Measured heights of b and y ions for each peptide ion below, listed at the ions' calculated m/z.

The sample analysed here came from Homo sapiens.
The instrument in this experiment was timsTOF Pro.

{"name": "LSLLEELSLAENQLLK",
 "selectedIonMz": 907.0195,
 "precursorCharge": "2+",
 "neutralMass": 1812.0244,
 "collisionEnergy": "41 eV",
 "mz": [314.207, 373.281, 427.292, 501.340, 556.334, 615.382, 685.377, 744.425, 798.461, 815.462, 885.493, 928.546, 998.577, 1015.578, 1069.614, 1128.662, 1257.705, 1386.747, 1499.832],
 "rel_int": [386, 486, 521, 670, 158, 565, 639, 999, 394, 688, 421, 350, 438, 486, 276, 272, 298, 175, 364],
 "label": ["b3", "y3", "b4", "y4", "b5", "y5", "b6", "y6", "b7", "y7", "b8", "y8", "b9", "y9", "b10", "y10", "y11", "y12", "y13"]}

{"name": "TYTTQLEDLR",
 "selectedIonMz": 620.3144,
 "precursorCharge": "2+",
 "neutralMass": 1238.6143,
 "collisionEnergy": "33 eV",
 "mz": [265.118, 288.203, 366.166, 403.230, 532.273, 595.272, 645.357, 773.415, 874.463, 975.511],
 "rel_int": [435, 573, 298, 346, 351, 435, 426, 377, 541, 999],
 "label": ["b2", "y2", "b3", "y3", "y4", "b5", "y5", "y6", "y7", "y8"]}

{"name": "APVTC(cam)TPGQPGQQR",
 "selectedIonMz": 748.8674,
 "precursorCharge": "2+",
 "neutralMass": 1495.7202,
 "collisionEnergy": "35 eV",
 "mz": [529.244, 585.310, 630.292, 770.390, 784.366, 867.443, 912.424, 968.491, 1128.521, 1229.569, 1328.638, 1425.690],
 "rel_int": [592, 932, 562, 459, 407, 999, 207, 703, 377, 629, 363, 429],
 "label": ["b5", "y5", "b6", "y7", "b8", "y8", "b9", "y9", "y10", "y11", "y12", "y13"]}

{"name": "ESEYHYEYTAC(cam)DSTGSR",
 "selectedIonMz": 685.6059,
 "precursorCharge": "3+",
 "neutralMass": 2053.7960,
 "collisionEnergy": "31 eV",
 "mz": [319.172, 346.124, 420.220, 477.701, 507.252, 601.735, 622.279, 782.310, 809.310, 818.299, 853.347, 855.347, 919.868, 938.353, 954.395, 963.384, 1101.416, 1117.458, 1202.464, 1273.501],
 "rel_int": [337, 405, 421, 389, 381, 401, 999, 846, 84, 505, 602, 269, 554, 470, 313, 429, 538, 44, 193, 225],
 "label": ["y3", "b3", "y4", "y9 2+", "y5", "b9 2+", "y6", "y7", "b6", "b13 2+", "y8", "y14 2+", "y15 2+", "b7", "y9", "y16 2+", "b8", "y10", "b9", "b10"]}

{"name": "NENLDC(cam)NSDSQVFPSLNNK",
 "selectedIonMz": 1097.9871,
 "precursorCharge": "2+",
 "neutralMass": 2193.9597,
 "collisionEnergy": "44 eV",
 "mz": [471.220, 488.283, 586.247, 672.367, 746.277, 819.436, 918.504, 1133.595, 1277.470, 1376.538, 1449.697],
 "rel_int": [674, 439, 894, 999, 625, 333, 641, 617, 609, 284, 593],
 "label": ["b4", "y4", "b5", "y6", "b6", "y7", "y8", "y10", "b11", "b12", "y13"]}

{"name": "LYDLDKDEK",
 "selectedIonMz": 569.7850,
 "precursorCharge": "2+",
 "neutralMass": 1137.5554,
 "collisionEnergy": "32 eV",
 "mz": [276.155, 391.182, 392.182, 505.266, 519.277, 620.293, 634.304, 747.388, 748.388, 862.415, 863.415, 1025.479],
 "rel_int": [593, 381, 309, 484, 951, 515, 999, 375, 400, 502, 811, 836],
 "label": ["y2", "y3", "b3", "b4", "y4", "b5", "y5", "y6", "b6", "y7", "b7", "y8"]}

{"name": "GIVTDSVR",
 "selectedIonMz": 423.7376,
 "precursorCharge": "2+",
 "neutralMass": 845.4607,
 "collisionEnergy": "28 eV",
 "mz": [274.187, 361.219, 476.246, 577.294, 672.356, 676.362],
 "rel_int": [224, 219, 171, 999, 240, 466],
 "label": ["y2", "y3", "y4", "y5", "b7", "y6"]}